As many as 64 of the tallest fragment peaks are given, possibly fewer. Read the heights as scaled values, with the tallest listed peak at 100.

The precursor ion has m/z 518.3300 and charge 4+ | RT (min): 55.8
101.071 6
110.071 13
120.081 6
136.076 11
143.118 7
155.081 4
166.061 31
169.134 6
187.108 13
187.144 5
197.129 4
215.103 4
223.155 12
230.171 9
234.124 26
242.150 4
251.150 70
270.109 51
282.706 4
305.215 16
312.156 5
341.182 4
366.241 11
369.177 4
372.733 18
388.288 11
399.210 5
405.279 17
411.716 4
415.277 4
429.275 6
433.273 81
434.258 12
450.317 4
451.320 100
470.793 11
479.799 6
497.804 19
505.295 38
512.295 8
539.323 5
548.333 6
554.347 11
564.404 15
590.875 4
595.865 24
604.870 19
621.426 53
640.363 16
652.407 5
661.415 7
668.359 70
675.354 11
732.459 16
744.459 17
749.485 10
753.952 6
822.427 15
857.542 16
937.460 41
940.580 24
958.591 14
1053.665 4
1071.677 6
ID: IHPVDK[+304.2071]LTIQGLK[+304.2071], probability 99%
Mods: a TMTpro tag on K6 and a TMTpro tag on K13 | Molecular formula: C83[13C]14H166N20[15N]4O24 | Error: +2.5 ppm | Intensity explained: 42% | Source protein: Aconitate hydratase, mitochondrial (Aco2, Q99KI0) | Position in protein: 718-730
Fragment annotation:
- y1, 451.320
- b2, 251.150
- y3, 621.426
- b8-H2O++, 595.865
- b6++, 497.804
- b8++, 604.870
- int. PVDK[+304.2071], 744.459
- int. PVDK[+304.2071]L, 857.542
- whole tag, 305.215
- y4-NH3, 732.459
- y2, 564.404
- int. PVDK[+304.2071]LT, 958.591
- immonium H, 110.071
- a2, 223.155
- b7++, 554.347
- y4, 749.485
- b9++, 661.415
- b11++, 753.952
- immonium Q, 101.071
- b9-H2O++, 652.407
- int. PVD, 312.156
- y2++, 282.706

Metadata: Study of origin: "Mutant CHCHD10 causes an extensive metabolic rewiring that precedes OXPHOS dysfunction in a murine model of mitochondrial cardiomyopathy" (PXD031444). The sample originates from Mus musculus. Conditions of this sample: material: heart. Digestion enzyme: trypsin. The mass spectrometer used was Orbitrap Fusion Lumos, with HCD as the fragmentation method.